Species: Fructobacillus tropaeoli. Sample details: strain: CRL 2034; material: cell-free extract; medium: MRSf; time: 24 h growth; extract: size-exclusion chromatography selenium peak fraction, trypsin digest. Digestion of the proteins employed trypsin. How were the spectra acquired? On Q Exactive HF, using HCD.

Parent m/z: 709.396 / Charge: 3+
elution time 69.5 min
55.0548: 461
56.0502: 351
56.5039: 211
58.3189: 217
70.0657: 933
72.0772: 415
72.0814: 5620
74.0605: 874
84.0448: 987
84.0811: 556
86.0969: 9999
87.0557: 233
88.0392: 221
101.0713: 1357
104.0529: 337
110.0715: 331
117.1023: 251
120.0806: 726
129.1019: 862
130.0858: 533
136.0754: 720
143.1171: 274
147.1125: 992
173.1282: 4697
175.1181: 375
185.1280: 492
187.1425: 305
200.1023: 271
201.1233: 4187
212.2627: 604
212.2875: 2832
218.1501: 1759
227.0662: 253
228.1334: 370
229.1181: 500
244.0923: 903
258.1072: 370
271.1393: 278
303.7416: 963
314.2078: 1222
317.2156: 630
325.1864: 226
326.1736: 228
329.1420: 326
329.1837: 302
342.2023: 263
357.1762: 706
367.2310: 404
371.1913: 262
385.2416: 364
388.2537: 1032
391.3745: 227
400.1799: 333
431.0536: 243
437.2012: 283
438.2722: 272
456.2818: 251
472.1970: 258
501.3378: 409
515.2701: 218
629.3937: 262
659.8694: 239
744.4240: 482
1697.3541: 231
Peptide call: SLLAAQELTVQDIDQIAVAK - secure
Elemental formula: C93H160N24O32 | Explained intensity: 76% | Bond coverage: 11 of 19 | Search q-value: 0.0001 | Neutral mass: 2125.166 Da | Order not fixed by the main ion series: S1-L2, Q6-I13
Labelled peaks: y1 +K 147.11, y1++ 74.06, y2 +A 218.15, y3 +V 317.22, y4 +A 388.25, y5 +I 501.34, y6 +Q 629.39, y7 +D 744.42, b2 +SL 201.12, b3 +L 314.21, b4 +A 385.24, b5 +A 456.28, y1-H2O 129.10, y1-NH3 130.09, b4-H2O 367.23, b5-H2O 438.27, a2 173.13, internal LA 185.13, internal AQ 200.10, internal VQ 228.13, internal DI 229.12, internal QD 244.09, internal QE 258.11, internal AAQ 271.14, internal TVQ 329.18, internal QDI 357.18, internal QEL 371.19, internal AAQE 400.18, imm(V) 72.08, imm(E-H2O) 84.04, imm(K-NH3) 84.08, imm(L/I) 86.10, imm(D) 88.04, imm(Q) 101.07